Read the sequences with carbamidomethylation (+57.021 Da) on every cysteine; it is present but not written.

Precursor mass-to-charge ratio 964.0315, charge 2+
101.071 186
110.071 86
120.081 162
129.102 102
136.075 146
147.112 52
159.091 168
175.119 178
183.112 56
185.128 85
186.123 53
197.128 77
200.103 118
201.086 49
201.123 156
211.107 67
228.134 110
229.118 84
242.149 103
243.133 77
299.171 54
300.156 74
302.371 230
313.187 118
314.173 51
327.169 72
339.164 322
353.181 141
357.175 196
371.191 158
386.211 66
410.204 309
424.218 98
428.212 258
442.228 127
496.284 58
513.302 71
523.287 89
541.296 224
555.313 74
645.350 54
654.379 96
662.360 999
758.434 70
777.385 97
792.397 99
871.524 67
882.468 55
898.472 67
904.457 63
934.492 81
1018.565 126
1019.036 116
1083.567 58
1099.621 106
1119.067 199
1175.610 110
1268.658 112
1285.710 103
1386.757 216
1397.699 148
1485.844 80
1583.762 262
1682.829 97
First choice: ELQAVTWDILLDIIER
Confidence in the match: 0.99
Modified residues: none | Formula: C88H143N21O27 | Explained intensity: 28% | Neutral mass: 1926.048 Da
Peak annotations: 101.071 -> immonium Q; 159.091 -> immonium W; 175.119 -> y1; 243.133 -> b2; 299.171 -> int(QAV); 313.187 -> int(LQA); 353.181 -> b3-H2O; 371.191 -> b3; 424.218 -> b4-H2O; 442.228 -> b4; 513.302 -> y4-NH3; 523.287 -> b5-H2O; 541.296 -> b5; 645.350 -> y5; 758.434 -> y6; 871.524 -> y7; 1099.621 -> y9; 1285.710 -> y10; 1386.757 -> y11; 1485.844 -> y12
Apparently also in the isolation window: EVQALIAEGIALVWESYKLDPYVQR (3+), giving 229.118 -> b2; 357.175 -> b3; 428.212 -> b4; 654.379 -> b6; 662.360 -> y5; 777.385 -> y6; 1018.565 -> y8; 1268.658 -> y10; 1397.699 -> y11; 1583.762 -> y12; 1682.829 -> y13

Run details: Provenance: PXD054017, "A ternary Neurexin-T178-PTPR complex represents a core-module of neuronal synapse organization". The study covers Mus musculus and Rattus norvegicus. Sample conditions: material: brain membrane fraction; treatment: none (input membranes); method: Q Exactive HF-X, HCD top25. The protein sample was treated with trypsin for digestion. For these spectra the fragmentation method was HCD.